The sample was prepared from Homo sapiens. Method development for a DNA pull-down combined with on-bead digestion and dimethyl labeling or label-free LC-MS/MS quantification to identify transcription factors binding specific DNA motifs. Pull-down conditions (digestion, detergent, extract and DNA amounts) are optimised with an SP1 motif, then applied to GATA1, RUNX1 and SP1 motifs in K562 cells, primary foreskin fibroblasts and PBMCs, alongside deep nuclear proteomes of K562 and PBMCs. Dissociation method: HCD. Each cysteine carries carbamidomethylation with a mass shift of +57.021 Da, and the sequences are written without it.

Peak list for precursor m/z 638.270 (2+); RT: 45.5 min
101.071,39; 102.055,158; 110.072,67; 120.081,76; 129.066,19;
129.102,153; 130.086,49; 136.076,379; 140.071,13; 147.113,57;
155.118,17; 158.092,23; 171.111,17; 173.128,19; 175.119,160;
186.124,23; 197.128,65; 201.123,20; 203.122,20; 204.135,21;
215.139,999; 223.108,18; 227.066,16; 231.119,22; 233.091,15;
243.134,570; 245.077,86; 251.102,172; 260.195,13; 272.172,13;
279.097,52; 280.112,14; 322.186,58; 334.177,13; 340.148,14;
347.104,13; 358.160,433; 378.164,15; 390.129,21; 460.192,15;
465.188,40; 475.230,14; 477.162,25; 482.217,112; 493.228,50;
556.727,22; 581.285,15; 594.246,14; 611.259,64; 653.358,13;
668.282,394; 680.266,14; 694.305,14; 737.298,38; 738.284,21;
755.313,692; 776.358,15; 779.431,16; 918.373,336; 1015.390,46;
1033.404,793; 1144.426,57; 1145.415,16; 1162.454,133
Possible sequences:
1. LEDYSGECFR, firm
Modifications: only the fixed ones | Taxon: Homo sapiens | Stretches of unproven order: none
Assigned peaks: 102.055 is immonium E, 120.081 is immonium F, 136.076 is immonium Y, 158.092 is y1-NH3, 175.119 is y1, 215.139 is a2, 223.108 is int. YS-CO, 227.066 is int. ED-H2O, 233.091 is int. YS-H2O, 243.134 is b2, 245.077 is int. ED, 251.102 is int. YS, 279.097 is int. DY, 322.186 is y2, 340.148 is b3-H2O, 347.104 is int. GEC, 358.160 is b3, 378.164 is y6 2+, 465.188 is y3-NH3, 482.217 is y3, 611.259 is y4, 668.282 is y5, 737.298 is y6-H2O, 738.284 is y6-NH3, 755.313 is y6, 918.373 is y7, 1015.390 is y8-H2O, 1033.404 is y8, 1144.426 is y9-H2O, 1145.415 is y9-NH3, 1162.454 is y9